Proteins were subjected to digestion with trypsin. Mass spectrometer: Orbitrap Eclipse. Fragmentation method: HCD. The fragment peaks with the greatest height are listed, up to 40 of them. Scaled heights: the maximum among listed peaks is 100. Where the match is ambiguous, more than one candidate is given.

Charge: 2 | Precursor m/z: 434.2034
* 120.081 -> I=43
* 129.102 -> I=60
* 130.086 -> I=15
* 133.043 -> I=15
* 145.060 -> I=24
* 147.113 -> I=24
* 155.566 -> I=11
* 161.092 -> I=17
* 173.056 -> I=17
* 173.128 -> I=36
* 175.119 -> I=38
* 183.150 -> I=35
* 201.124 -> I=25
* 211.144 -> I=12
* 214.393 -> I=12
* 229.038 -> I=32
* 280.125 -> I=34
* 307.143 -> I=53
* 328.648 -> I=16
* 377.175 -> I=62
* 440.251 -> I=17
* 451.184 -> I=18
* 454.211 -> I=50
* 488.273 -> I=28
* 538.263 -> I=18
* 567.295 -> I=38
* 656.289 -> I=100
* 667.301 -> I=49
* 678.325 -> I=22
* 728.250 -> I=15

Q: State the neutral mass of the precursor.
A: Subtract 1.00728 from the m/z and multiply the result by 2: 866.392 Da.

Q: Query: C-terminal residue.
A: Lysine, symbol K.

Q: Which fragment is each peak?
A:
129.102: y1-H2O
307.143: y2
454.211: y3
120.081: F immonium
567.295: y4
145.060: a2
147.113: y1
678.325: y5-NH3
173.056: b2
133.043: C(cam) immonium
130.086: y1-NH3

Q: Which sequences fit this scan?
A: DGQLFC[+57.0215]K
Probability: 0.99

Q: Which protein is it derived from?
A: LIM domain kinase 1 (LIMK1, P53667), residues 67 to 73.

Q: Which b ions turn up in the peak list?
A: b2.

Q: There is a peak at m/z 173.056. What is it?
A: At m/z 173.056 the ion is b2, which denotes the first 2 residues (DG), charge 1+.

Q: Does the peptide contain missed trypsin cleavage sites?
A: No.